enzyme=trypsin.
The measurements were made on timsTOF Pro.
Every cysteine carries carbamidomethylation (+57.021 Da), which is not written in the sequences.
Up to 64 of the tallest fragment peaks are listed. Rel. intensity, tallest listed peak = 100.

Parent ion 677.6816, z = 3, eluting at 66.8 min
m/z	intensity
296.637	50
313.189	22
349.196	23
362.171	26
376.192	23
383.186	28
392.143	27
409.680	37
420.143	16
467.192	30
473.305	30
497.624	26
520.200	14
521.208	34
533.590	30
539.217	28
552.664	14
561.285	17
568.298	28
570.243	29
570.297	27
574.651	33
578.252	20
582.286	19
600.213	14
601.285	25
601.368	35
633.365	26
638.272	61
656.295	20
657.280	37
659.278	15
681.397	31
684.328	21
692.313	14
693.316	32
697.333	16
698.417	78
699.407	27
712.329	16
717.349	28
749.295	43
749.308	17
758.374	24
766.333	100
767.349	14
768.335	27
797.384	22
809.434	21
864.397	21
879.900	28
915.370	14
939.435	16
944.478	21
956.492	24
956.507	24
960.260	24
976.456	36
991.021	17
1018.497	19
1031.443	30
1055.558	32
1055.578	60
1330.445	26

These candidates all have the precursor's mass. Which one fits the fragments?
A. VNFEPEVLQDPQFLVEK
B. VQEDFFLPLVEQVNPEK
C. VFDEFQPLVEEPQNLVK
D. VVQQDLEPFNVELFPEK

Option C. Counting the matched b and y ions gives 0 for A, 3 for B, 9 for C and 2 for D.

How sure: 99%
Fragment matches:
ion	m/z
b6	766.33
y6	698.42
b5	638.27
y9	1055.58
y5	601.37
y6-NH3	681.40
y4	473.31
int. FDEF	539.22
int. PLVEE	568.30
int. FDE	392.14
y11(2+)	633.37
b3	362.17
y8	956.51
b6-NH3	749.31
int. DEFQ	520.20